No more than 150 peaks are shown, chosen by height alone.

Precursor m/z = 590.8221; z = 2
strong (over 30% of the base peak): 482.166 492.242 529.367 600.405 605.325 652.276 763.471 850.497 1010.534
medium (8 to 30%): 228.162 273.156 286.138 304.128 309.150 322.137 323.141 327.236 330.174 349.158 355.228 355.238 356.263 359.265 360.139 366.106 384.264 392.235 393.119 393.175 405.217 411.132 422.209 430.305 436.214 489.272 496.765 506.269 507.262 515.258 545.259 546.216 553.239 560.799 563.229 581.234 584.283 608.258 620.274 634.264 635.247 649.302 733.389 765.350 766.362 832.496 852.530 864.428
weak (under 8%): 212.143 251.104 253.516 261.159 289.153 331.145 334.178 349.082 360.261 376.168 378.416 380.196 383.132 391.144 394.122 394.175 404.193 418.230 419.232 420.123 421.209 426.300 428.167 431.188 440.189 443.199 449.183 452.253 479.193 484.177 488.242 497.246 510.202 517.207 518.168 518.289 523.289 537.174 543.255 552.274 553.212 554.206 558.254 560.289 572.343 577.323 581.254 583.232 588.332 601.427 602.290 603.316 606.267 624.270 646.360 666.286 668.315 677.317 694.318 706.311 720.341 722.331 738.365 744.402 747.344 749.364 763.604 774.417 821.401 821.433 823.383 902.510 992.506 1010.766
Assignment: AVC(+57.02)SYAVALVK
Chance of being right: 0.99
Cleavages seen: 7 of 10
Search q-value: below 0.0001
Precursor neutral mass: 1179.630 Da
Interpreted peaks: 304.128 SYA-H2O internal, 322.137 SYA internal, 323.141 SYA internal iso1, 331.145 b3, 334.178 YAV internal, 359.265 y3, 393.119 C(+57.02)SY-H2O internal, 394.122 C(+57.02)SY-H2O internal iso1, 411.132 C(+57.02)SY internal, 421.209 SYAV internal, 430.305 y4, 482.166 C(+57.02)SYA internal, 496.765 y9-H2O^2, 510.202 VC(+57.02)SY internal, 529.367 y5, 563.229 b5-H2O, 581.234 b5, 600.405 y6, 634.264 b6-H2O, 652.276 b6, 763.471 y7, 832.496 y8-H2O, 850.497 y8, 992.506 y9-H2O, 1010.534 y9

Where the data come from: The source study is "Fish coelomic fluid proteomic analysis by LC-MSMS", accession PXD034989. Enzyme used for proteolysis: trypsin. Instrument used: timsTOF Pro.